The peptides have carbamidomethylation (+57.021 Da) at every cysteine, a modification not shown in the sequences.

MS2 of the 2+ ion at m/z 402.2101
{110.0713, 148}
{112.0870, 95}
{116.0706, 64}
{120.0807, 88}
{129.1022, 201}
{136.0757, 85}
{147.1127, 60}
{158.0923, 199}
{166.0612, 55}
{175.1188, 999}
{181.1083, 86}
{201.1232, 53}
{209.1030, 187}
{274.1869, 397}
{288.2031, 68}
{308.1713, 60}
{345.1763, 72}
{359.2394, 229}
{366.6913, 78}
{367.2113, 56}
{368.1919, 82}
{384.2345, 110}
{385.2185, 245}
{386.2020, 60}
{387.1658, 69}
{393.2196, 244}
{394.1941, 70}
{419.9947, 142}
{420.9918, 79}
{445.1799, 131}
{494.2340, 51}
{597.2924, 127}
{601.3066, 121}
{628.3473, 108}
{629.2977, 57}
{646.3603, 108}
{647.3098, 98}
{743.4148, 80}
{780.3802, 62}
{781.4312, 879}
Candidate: AHVDALR and a sodium ion in place of a proton (+21.982 Da), position not fixed by the fragments
Estimated confidence: good, 90%
Source protein: Apolipoprotein A-I (APOA1, P02647); Protein positions: 178-184; Organism: Homo sapiens
Peak labels: 175.1188 = y1 | 288.2031 = y2 | 359.2394 = y3 | 366.6913 = y6^2 | 209.1030 = b2 | 308.1713 = b3 | 445.1799 = b4 | 629.2977 = b6 | 158.0923 = y1-17 | 181.1083 = a2 | 601.3066 = a6 | 110.0713 = imm(H) | 112.0870 = imm(R-17)

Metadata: Sample species: Homo sapiens. Sample details: material: laser-microdissected glomeruli from FFPE kidney allograft biopsy. Digestion was done with trypsin. Tandem mass spectra were obtained on Orbitrap Fusion Lumos.